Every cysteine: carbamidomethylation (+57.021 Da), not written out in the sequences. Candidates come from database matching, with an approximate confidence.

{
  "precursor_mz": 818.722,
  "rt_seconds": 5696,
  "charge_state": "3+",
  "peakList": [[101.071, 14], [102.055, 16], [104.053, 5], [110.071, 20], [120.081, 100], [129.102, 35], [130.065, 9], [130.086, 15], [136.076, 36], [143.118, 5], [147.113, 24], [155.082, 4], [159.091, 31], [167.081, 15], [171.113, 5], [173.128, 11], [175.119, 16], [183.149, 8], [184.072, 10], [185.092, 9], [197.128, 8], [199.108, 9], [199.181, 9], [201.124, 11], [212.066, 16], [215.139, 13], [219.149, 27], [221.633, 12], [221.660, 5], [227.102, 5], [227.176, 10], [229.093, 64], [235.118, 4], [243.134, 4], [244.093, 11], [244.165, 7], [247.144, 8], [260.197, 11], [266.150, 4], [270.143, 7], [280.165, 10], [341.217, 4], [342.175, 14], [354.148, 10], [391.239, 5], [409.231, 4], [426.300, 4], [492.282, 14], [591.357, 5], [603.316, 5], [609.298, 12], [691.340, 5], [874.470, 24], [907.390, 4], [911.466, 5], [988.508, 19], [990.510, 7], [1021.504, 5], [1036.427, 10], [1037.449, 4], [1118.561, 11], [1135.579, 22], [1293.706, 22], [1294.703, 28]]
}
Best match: FVWNDMNEPSVFNGPEVTMLK
ID confidence: 99%
Share of listed intensity explained: 44%
Protein: Neutral alpha-glucosidase AB (GANAB, Q14697)
Residues: 538-558
Order not shown by the fragments: F1-V2, W3-N7, P9-V11, P15-E16
Annotation: 102.055 [E immonium]; 104.053 [M immonium]; 120.081 [F immonium]; 129.102 [y(1)-H2O]; 130.086 [y(1)-NH3]; 147.113 [y(1)]; 159.091 [W immonium]; 219.149 [a(2)]; 247.144 [b(2)]; 260.197 [y(2)]; 391.239 [y(3)]; 409.231 [y(7)^2]; 492.282 [y(4)]; 591.357 [y(5)]; 874.470 [y(8)]; 907.390 [b(7)]; 988.508 [y(9)]; 1036.427 [b(8)]; 1118.561 [y(10)-NH3]; 1135.579 [y(10)]

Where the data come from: Derived from Homo sapiens. Conditions of this sample: material: liver tissue; method: LC-MS/MS, Q Exactive HF. Peptide fragmentation: HCD.